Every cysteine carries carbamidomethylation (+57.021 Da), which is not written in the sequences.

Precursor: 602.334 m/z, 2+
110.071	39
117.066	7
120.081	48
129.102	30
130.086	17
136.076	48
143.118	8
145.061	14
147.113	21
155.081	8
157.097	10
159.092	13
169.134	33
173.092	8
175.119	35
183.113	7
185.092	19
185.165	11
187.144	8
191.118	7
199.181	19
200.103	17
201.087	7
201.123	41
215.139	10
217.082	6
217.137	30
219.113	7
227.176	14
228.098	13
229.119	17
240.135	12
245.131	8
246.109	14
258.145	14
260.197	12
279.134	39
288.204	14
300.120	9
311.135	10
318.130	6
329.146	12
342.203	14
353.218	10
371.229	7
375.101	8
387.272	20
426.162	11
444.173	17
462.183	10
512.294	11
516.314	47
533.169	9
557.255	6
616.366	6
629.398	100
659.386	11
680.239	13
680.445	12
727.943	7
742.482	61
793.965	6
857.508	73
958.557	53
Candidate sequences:
1) SGTTDILEVLR [0.99]
Mods: none
Theoretical neutral mass: 1202.6507 Da
Share of listed intensity explained: 50%
Bond coverage: 9 of 10
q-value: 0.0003
Species: Dehalobacter restrictus
Precursor neutral mass: 1202.653 Da
Peaks accounted for:
110.071	39 = unassigned
117.066	7 = a2
120.081	48 = unassigned
129.102	30 = unassigned
130.086	17 = unassigned
136.076	48 = unassigned
143.118	8 = unassigned
145.061	14 = b2
147.113	21 = unassigned
155.081	8 = unassigned
157.097	10 = unassigned
159.092	13 = unassigned
169.134	33 = unassigned
173.092	8 = unassigned
175.119	35 = y1
183.113	7 = unassigned
185.092	19 = unassigned
185.165	11 = unassigned
187.144	8 = unassigned
191.118	7 = unassigned
199.181	19 = internal IL-28
200.103	17 = unassigned
201.087	7 = unassigned
201.123	41 = internal DI-28
215.139	10 = unassigned
217.082	6 = internal TD
217.137	30 = unassigned
219.113	7 = unassigned
227.176	14 = internal IL
228.098	13 = b3-18
229.119	17 = internal DI
240.135	12 = unassigned
245.131	8 = unassigned
246.109	14 = b3
258.145	14 = unassigned
260.197	12 = unassigned
279.134	39 = unassigned
288.204	14 = y2
300.120	9 = internal TTD-18
311.135	10 = unassigned
318.130	6 = internal TTD
329.146	12 = b4-18
342.203	14 = internal DIL
353.218	10 = unassigned
371.229	7 = unassigned
375.101	8 = unassigned
387.272	20 = y3
426.162	11 = unassigned
444.173	17 = b5-18
462.183	10 = b5
512.294	11 = unassigned
516.314	47 = y4
533.169	9 = unassigned
557.255	6 = b6-18
616.366	6 = unassigned
629.398	100 = y5
659.386	11 = unassigned
680.239	13 = unassigned
680.445	12 = unassigned
727.943	7 = unassigned
742.482	61 = y6
793.965	6 = unassigned
857.508	73 = y7
958.557	53 = y8

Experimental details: The sample is from Dehalobacter restrictus. Protease used: trypsin. Precursors were fragmented using HCD; instrument: Orbitrap Exploris 480.